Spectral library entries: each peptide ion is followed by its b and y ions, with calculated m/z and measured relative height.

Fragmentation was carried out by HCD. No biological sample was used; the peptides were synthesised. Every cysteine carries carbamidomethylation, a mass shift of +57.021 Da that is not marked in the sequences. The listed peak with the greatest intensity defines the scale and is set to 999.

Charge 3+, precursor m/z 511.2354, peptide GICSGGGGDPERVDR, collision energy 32
771.4108 63 [y6]; 681.2968 618 [y13++]; 601.2814 763 [y12++]; 557.7654 609 [y11++]; 545.3154 8 [y4]
529.2547 150 [y10++]; 500.7440 74 [y9++]; 472.2332 32 [y8++]; 443.7225 7 [y7++]; 389.2143 25 [y3]
386.2090 999 [y6++]; 331.1435 64 [b3]; 273.1613 11 [y4++]; 175.1190 180 [y1]; 171.1128 84 [b2]

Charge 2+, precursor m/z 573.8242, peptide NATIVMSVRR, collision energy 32
972.5295 439 [b9]; 961.5612 186 [y8]; 860.5135 260 [y7]; 747.4294 578 [y6]; 648.3610 426 [y5]
517.3205 259 [y4]; 516.8028 281 [y9++]; 499.2875 132 [b5]; 481.2842 596 [y8++]; 430.7604 173 [y7++]
430.2885 51 [y3]; 400.2191 166 [b4]; 374.2184 134 [y6++]; 331.2201 58 [y2]; 324.6841 58 [y5++]
287.1350 381 [b3]; 186.0873 520 [b2]; 175.1190 999 [y1]

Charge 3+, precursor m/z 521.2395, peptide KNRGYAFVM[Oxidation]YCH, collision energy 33
872.3430 6 [y6]; 837.4366 25 [b7]; 725.2745 16 [y5]; 690.3682 31 [b6]; 626.2061 49 [y4]
619.3311 14 [b5]; 542.2739 10 [b9++]; 479.1707 37 [y3]; 468.7561 18 [b8++]; 456.2677 16 [b4]
436.6751 4 [y6++]; 419.2219 41 [b7++]; 363.1409 10 [y5++]; 345.6877 21 [b6++]; 316.1074 67 [y2]
310.1692 10 [b5++]; 156.0768 999 [y1]

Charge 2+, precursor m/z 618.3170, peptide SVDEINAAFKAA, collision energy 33
1146.5790 7 [b11]; 1049.5262 572 [y10]; 947.4469 13 [b9]; 934.4993 108 [y9]; 805.4567 180 [y8]
800.3785 23 [b8]; 729.3414 37 [b7]; 692.3726 417 [y7]; 658.3043 18 [b6]; 578.3297 195 [y6]
544.2613 65 [b5]; 507.2926 226 [y5]; 436.2554 364 [y4]; 431.1772 502 [b4]; 403.2320 12 [y8++]
302.1347 619 [b3]; 289.1870 654 [y3]; 187.1077 999 [b2]; 161.0921 194 [y2]

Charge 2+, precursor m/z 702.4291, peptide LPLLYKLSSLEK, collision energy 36
1290.7667 52 [y11]; 1193.7140 243 [y10]; 1080.6299 427 [y9]; 1015.6187 47 [b9]; 967.5459 647 [y8]
928.5866 11 [b8]; 841.5546 16 [b7]; 804.4825 331 [y7]; 728.4705 62 [b6]; 676.3876 403 [y6]
645.8870 416 [y11++]; 600.3755 40 [b5]; 597.3607 105 [y10++]; 563.3035 271 [y5]; 540.8186 106 [y9++]
484.2766 41 [y8++]; 476.2715 136 [y4]; 437.3122 147 [b4]; 402.7449 16 [y7++]; 389.2395 57 [y3]
324.2282 674 [b3]; 276.1554 122 [y2]; 211.1441 999 [b2]; 147.1128 216 [y1]

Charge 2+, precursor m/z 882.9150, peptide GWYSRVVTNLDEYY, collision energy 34
1583.7489 38 [b13]; 1521.7220 46 [y12]; 1420.6855 809 [b12]; 1358.6587 72 [y11]; 1291.6429 999 [b11]
1176.6160 206 [b10]; 1063.5320 488 [b9]; 949.4890 232 [b8]; 848.4413 664 [b7]; 749.3729 237 [b6]
710.8464 23 [b12++]; 650.3045 340 [b5]; 646.3251 15 [b11++]; 588.8116 63 [b10++]; 532.2696 40 [b9++]
494.2034 13 [b4]; 474.1871 11 [y3]; 345.1445 772 [y2]; 244.1080 522 [b2]; 182.0812 456 [y1]

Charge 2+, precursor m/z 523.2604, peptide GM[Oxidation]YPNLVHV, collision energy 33
841.4567 370 [y7]; 678.3933 858 [y6]; 581.3406 134 [y5]; 467.2976 71 [y4]; 421.2320 84 [y7++]
368.1275 94 [b3]; 354.2136 148 [y3]; 339.7003 133 [y6++]; 255.1452 849 [y2]; 205.0641 999 [b2]
118.0863 38 [y1]

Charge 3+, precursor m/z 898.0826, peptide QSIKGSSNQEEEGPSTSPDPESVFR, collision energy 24
1746.7777 13 [b17]; 1633.7340 17 [y15]; 1504.6914 58 [y14]; 1375.6488 290 [y13]; 1374.6132 181 [b13]
1318.6273 313 [y12]; 1317.5917 170 [b12]; 1282.5909 23 [y24++]; 1221.5746 70 [y11]; 1188.5491 83 [b11]
1182.5330 21 [y22++]; 1134.5426 155 [y10]; 1059.5065 69 [b10]; 1033.4949 414 [y9]; 979.9323 33 [b19++]
946.4629 999 [y8]; 930.4639 48 [b9]; 873.8925 96 [b17++]; 849.4101 53 [y7]; 830.3765 42 [b16++]
817.3707 48 [y15++]; 802.4053 36 [b8]; 779.8526 64 [b15++]; 752.8494 75 [y14++]; 734.3832 532 [y6]
688.3281 409 [y13++]; 687.8102 131 [b13++]; 659.8173 531 [y12++]; 659.2995 93 [b12++]; 601.3304 24 [b6]
594.7782 117 [b11++]; 567.7749 15 [y10++]; 530.2569 87 [b10++]; 517.2511 86 [y9++]; 508.2878 74 [y4]
473.7351 189 [y8++]; 465.7356 26 [b9++]; 457.2769 12 [b4]; 421.2558 34 [y3]; 401.7063 10 [b8++]
367.6952 65 [y6++]; 329.1819 45 [b3]; 322.1874 119 [y2]; 216.0979 33 [b2]; 175.1190 46 [y1]